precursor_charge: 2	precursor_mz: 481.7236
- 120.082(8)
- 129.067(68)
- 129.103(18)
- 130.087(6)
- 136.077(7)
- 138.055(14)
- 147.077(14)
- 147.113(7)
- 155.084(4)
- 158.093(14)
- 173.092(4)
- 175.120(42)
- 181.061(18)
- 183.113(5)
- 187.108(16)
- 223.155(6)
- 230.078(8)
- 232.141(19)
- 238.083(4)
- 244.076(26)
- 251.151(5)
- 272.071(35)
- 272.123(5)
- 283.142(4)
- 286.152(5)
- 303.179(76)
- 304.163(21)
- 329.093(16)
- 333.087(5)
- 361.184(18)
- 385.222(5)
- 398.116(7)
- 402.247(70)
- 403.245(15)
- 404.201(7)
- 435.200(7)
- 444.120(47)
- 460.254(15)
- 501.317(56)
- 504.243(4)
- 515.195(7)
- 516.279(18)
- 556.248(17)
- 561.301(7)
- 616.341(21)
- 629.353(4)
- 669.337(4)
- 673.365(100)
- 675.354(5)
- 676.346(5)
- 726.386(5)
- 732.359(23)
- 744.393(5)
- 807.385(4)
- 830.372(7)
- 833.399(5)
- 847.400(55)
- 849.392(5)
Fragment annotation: y1 +R = 175.12; y3 +GA = 303.18; y4 +V = 402.25; y5 +V = 501.32; y6 +D = 616.34; y7 +G = 673.37; y8 +C[Carbamidomethyl] = 833.40; y1-NH3 = 158.09; y3-NH3 = 286.15; y4-NH3 = 385.22; b2-H2O = 272.07; b3-H2O = 329.09; b4-H2O = 444.12; int. GA = 129.07; int. GDV = 272.12; int. C[Carbamidomethyl]GD = 333.09
Interpretation: EC[Carbamidomethyl]GDVVGAR [near certain, 99%]
Mods: carbamidomethylation on C2 | Molecular formula: C37H63N13O15S | Calculated mass: 961.4287 Da | Precursor mass error: +4.1 ppm | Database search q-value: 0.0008

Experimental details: This one is from Arabidopsis thaliana. Digested with trypsin. The experiment used Q Exactive as its mass spectrometer.